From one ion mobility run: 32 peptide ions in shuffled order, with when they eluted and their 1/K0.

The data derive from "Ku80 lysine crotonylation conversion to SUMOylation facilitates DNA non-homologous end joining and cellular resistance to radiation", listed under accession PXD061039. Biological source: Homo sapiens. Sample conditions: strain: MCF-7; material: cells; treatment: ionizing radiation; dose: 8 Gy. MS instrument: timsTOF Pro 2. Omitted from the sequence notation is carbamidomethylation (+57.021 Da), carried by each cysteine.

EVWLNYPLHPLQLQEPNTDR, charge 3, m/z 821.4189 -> 1/K0 0.951, RT 63.8 min
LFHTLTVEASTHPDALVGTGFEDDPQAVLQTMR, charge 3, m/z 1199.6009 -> 1/K0 1.173, RT 70.1 min
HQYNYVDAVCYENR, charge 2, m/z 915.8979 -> 1/K0 1.108, RT 22.4 min
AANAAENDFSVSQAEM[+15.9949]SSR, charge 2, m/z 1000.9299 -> 1/K0 1.145, RT 20.2 min
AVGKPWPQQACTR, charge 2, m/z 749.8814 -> 1/K0 1.023, RT 8.6 min
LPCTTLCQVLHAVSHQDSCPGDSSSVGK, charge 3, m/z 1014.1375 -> 1/K0 1.094, RT 51.1 min
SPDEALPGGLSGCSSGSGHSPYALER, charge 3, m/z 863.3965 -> 1/K0 0.964, RT 34.9 min
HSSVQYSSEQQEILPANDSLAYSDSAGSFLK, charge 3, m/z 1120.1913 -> 1/K0 1.079, RT 55.8 min
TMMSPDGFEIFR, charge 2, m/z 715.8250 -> 1/K0 1.004, RT 61.8 min
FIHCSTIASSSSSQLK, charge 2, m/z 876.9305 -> 1/K0 1.117, RT 14.9 min
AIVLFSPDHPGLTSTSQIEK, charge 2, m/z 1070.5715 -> 1/K0 1.242, RT 47.5 min
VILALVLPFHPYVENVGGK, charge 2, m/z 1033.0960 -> 1/K0 1.263, RT 78.2 min
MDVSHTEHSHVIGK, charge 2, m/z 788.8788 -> 1/K0 1.081, RT 5.7 min
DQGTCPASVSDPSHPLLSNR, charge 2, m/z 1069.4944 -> 1/K0 1.185, RT 23.9 min
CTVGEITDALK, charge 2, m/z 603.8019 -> 1/K0 0.955, RT 34.2 min
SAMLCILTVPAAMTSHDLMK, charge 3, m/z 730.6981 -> 1/K0 1.033, RT 75.0 min
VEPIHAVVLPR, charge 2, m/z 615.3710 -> 1/K0 0.944, RT 27.8 min
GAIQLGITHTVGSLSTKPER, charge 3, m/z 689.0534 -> 1/K0 0.982, RT 32.6 min
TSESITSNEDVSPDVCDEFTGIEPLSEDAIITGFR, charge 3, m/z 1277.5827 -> 1/K0 1.137, RT 81.6 min
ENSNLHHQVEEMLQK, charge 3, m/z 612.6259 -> 1/K0 0.839, RT 20.1 min
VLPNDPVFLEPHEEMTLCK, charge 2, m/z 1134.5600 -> 1/K0 1.263, RT 54.0 min
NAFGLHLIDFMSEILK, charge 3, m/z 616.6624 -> 1/K0 0.883, RT 87.0 min
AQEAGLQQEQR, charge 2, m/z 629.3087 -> 1/K0 0.922, RT 4.5 min
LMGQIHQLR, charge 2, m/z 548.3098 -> 1/K0 0.901, RT 11.5 min
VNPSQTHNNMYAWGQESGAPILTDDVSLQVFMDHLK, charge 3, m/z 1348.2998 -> 1/K0 1.179, RT 79.2 min
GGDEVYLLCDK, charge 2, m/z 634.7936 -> 1/K0 0.935, RT 31.4 min
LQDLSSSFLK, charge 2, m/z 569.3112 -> 1/K0 0.905, RT 39.1 min
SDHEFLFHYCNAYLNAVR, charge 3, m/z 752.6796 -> 1/K0 0.929, RT 49.2 min
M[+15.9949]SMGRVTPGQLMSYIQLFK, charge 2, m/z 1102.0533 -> 1/K0 1.261, RT 76.2 min
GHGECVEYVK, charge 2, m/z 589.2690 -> 1/K0 0.913, RT 5.5 min
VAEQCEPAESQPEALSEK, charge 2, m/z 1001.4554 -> 1/K0 1.133, RT 15.5 min
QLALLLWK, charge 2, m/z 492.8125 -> 1/K0 0.847, RT 63.4 min